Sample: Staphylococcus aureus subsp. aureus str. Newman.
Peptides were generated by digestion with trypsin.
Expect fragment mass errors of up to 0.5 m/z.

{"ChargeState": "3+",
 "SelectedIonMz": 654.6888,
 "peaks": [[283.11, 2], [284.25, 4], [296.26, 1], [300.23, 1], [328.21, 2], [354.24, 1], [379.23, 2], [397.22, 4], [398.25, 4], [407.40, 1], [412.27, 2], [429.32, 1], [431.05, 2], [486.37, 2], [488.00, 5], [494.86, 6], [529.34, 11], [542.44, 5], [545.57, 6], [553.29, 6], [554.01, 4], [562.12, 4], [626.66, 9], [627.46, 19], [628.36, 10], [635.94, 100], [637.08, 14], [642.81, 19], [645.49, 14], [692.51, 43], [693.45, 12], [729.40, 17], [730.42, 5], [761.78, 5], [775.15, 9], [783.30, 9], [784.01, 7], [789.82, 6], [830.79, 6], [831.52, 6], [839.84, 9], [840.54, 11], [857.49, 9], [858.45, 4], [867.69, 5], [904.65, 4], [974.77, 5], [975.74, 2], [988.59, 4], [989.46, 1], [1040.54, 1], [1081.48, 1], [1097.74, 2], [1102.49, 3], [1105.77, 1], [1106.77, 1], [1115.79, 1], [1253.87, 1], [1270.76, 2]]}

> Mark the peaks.
398.25 [y3], 529.34 [y4], 628.36 [y5], 729.40 [y6], 857.49 [y7], 988.59 [y8], 494.86 [y8(2+)], 1102.49 [y9], 635.94 [y11(2+)], 397.22 [b3], 692.51 [b6], 974.77 [b9], 488.00 [b9(2+)], 1105.77 [b10], 553.29 [b10(2+)], 904.65 [b16(2+)], 379.23 [b3-H2O], 783.30 [b14(2+) or y14(2+)], 839.84 [y15(2+) or b15(2+)], 693.45 [b6 13C], 730.42 [y6 13C], 858.45 [y7 13C], 975.74 [b9 13C], 989.46 [y8 13C]

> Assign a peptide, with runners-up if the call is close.
#1 FK(+8)LPVVPANMQTVMNEK(+8) | 99%

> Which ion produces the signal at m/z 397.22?
The annotation at m/z 397.22 is b3, which stands for the first 3 residues (FKL), charge 1+.

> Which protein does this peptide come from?
GMP reductase (guaC, A6QGN9), residues 35 to 51.

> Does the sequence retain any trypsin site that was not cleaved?
No missed cleavages.

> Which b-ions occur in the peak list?
b3, b6, b9, b10 and b16.